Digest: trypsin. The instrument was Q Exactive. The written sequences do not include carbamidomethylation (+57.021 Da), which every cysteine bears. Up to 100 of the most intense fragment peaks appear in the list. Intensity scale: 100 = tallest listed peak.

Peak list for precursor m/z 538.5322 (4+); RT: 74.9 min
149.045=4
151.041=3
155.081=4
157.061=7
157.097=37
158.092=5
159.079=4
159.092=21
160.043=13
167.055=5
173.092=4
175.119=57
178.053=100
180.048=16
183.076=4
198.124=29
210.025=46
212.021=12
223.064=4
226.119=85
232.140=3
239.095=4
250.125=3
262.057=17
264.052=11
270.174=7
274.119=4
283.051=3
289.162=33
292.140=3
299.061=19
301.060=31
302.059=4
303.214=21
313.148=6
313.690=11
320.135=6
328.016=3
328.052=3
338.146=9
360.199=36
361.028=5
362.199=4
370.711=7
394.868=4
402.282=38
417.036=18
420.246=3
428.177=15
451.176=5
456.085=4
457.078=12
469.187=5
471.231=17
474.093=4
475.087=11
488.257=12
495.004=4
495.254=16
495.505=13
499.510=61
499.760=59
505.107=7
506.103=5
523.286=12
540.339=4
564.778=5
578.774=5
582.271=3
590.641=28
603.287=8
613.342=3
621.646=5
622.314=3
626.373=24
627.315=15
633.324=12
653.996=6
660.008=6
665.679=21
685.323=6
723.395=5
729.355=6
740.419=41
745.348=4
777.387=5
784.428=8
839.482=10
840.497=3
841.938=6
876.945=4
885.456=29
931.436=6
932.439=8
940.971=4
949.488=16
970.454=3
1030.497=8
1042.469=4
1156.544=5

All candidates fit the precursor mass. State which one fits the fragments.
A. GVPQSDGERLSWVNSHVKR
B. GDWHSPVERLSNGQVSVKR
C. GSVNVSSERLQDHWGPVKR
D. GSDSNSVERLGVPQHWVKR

A: GVPQSDGERLSWVNSHVKR.

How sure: 99%
Fragment matches:
157.097 b2
158.092 y1-17
159.092 immonium W
175.119 y1
270.174 y4^2+
303.214 y2
313.148 int PQS
313.690 y5^2+
362.199 y6-17^2+
370.711 y6^2+
402.282 y3
420.246 y7^2+
428.177 int PQSD
499.510 y17^4+
499.760 y17^4+ M+1
523.286 y13^3+
590.641 y15^3+
613.342 y10^2+
626.373 y5
633.324 y16^3+
665.679 y17^3+
723.395 y6-17
740.419 y6
784.428 y13^2+
839.482 y7
841.938 y14^2+
876.945 y15-17^2+
885.456 y15^2+
940.971 y16-17^2+
949.488 y16^2+